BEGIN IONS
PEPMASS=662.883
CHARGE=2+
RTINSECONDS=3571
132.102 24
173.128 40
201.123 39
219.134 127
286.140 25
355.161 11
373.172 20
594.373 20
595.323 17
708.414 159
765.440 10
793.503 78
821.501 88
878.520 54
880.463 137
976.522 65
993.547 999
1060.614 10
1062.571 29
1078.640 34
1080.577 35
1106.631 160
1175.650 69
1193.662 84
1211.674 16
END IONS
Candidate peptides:
1) IPRNINIGDISI (confidence 0.99)
Mods: none; Formula: C58H101N17O18; Monoisotopic mass: 1323.7510 Da; Share of listed intensity explained: 88%; Bond coverage: 8 of 11; Protein match: AP-3 complex subunit sigma-1 (AP3S1, Q92572); Protein positions: 173-184; Protein's organism: Homo sapiens; Order taken from the database: P2-I5
Peak annotations:
132.102  y1 +I
219.134  y2 +S
1211.674  y11
594.373  b5
708.414  b6 +N
821.501  b7 +I
878.520  b8 +G
993.547  b9 +D
1106.631  b10 +I
1193.662  b11 +S
201.123  y2-H2O
976.522  b9-NH3
1175.650  b11-H2O
793.503  a7
1078.640  a10
286.140  IGD internal
373.172  GDIS internal

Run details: Species sampled: Homo sapiens. The sample: strain: C1R.B*07:02; material: B-lymphoblastoid cells; genotype: transfected with HLA-B*07:02; treatment: uninfected; extract: HLA class I peptides immunopurified with W6/32 antibody; fraction: pool 8. Digestion enzyme: none used. These spectra were measured on Q Exactive.